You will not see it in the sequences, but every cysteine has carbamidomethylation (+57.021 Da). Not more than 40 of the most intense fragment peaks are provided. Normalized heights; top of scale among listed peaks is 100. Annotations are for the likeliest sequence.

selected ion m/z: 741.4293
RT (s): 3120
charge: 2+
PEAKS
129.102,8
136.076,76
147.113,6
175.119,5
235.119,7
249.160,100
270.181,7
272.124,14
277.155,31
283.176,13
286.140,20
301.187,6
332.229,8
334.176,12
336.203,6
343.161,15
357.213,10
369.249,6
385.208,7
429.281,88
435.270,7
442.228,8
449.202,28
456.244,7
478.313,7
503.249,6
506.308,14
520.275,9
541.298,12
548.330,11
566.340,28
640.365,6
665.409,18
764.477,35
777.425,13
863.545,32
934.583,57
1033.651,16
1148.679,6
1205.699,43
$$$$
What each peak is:
129.102  y1-H2O
136.076  Y immonium
147.113  y1
235.119  HP internal
249.160  a2
270.181  VAV internal
272.124  GDV internal
277.155  b2
283.176  PGK internal
286.140  LGD internal
332.229  y3
334.176  b3
336.203  VVH internal
343.161  GDVA internal
369.249  VAVV internal
385.208  LGDV internal
429.281  y4
435.270  VVVH internal
449.202  b4
566.340  y5
665.409  y6
764.477  y7
863.545  y8
934.583  y9
1033.651  y10
1148.679  y11
1205.699  y12
Proposed peptide: YLGDVAVVVHPGKK [0.99]
PTMs: none
Monoisotopic mass: 1480.8402 Da
Mass error: +2.6 ppm
Observed mass: 1480.844 Da

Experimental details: Biological source: Homo sapiens. The sample: clinical group: histologically normal; time: fetal; material: brain; extract: basic reversed-phase peptide fractionation; method: basic reversed-phase fractionation, LTQ Orbitrap Elite; fraction: 16. The fragments were produced by HCD.